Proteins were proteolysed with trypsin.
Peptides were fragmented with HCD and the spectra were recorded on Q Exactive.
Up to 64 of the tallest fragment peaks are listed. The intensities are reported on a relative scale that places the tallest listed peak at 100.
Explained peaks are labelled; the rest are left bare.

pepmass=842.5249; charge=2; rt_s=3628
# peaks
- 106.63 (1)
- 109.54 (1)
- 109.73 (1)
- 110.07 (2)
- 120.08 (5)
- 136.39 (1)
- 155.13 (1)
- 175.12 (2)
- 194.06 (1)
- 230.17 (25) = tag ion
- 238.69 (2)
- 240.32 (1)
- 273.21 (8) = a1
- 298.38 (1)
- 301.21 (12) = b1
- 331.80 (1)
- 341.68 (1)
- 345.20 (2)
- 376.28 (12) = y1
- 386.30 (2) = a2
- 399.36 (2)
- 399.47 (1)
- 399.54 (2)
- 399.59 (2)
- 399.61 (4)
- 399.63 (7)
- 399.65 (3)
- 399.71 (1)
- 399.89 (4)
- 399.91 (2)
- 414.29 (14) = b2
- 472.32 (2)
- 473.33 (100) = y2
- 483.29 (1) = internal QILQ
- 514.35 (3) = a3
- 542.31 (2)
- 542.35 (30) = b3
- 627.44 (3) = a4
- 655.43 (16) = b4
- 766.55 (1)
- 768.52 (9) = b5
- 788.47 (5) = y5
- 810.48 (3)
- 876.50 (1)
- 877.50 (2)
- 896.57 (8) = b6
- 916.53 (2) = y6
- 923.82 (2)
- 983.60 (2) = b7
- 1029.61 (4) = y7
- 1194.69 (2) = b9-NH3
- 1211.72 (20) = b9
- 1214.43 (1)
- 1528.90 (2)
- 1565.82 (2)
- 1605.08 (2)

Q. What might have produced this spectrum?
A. [TMT6plex]-ALQILQSIDPK[TMT6plex]
Confidence: 99%

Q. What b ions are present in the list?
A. b1, b2, b3, b4, b5, b6, b7 and b9.

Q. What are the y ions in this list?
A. y1, y2, y5, y6 and y7.